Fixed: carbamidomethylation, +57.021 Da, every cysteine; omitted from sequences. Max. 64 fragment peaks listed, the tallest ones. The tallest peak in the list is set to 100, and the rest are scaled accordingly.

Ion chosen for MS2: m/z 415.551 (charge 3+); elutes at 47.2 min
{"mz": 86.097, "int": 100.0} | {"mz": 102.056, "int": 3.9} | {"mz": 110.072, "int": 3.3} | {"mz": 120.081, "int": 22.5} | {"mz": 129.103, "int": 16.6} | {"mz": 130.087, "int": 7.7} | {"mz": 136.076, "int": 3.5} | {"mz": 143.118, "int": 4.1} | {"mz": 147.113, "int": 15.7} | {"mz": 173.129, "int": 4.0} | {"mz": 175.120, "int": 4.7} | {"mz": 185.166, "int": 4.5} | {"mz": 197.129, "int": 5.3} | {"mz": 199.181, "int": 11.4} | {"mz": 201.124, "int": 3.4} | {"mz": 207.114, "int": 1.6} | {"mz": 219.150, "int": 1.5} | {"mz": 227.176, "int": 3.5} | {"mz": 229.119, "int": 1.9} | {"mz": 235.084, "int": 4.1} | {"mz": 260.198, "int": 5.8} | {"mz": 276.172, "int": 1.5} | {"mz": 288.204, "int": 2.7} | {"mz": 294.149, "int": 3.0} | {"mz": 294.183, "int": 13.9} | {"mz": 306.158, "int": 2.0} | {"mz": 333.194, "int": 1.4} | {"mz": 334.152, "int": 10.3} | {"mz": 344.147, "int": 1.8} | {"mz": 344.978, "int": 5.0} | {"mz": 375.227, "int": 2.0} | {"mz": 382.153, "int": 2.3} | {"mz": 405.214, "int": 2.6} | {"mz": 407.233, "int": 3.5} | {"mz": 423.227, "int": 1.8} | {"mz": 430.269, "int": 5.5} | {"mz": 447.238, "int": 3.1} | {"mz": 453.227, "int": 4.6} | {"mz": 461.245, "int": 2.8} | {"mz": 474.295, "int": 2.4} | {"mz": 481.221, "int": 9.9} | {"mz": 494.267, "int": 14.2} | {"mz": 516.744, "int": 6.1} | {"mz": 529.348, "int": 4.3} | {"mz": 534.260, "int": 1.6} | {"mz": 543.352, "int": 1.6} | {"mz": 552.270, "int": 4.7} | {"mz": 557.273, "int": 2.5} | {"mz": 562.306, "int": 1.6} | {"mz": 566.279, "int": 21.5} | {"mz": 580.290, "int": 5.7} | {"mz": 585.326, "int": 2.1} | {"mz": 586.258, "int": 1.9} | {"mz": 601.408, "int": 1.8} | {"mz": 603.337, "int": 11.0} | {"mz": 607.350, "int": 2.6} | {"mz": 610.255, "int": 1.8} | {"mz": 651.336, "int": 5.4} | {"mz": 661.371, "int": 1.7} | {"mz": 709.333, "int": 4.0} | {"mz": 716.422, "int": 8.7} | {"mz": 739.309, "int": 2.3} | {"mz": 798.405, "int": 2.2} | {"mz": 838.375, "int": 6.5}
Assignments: 147.113 = y1, 294.183 = y2, 423.227 = y3, 552.270 = y4, 651.336 = y5, 798.405 = y6, 516.744 = y8++, 566.279 = y9++, 447.238 = b4, 129.103 = y1-H2O, 130.087 = y1-NH3, 276.172 = y2-H2O, 405.214 = y3-H2O, 534.260 = y4-H2O, 557.273 = y9-H2O++, 185.166 = a2, 201.124 = VE-CO internal, 229.119 = VE internal, 235.084 = N(-17.03)H internal, 334.152 = VN(-17.03)H internal, 382.153 = N(-17.03)HF internal, 481.221 = VN(-17.03)HF internal, 86.097 = immonium L/I, 102.056 = immonium E, 110.072 = immonium H, 120.081 = immonium F
Shortlist:
#1 LVN(-17.03)HFVEEFK	more likely than not, 75%

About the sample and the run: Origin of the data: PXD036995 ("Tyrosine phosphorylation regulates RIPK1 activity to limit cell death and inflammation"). The sample is from Homo sapiens. Conditions of this sample: strain: HEK293T; material: cells; genotype: overexpression of Flag-tagged human RIPK1; treatment: anti-Flag pull-down of Flag-RIPK1; extract: anti-Flag immunoprecipitate, in-gel tryptic digest. Cleaved with trypsin. Acquisition: HCD on Orbitrap Fusion.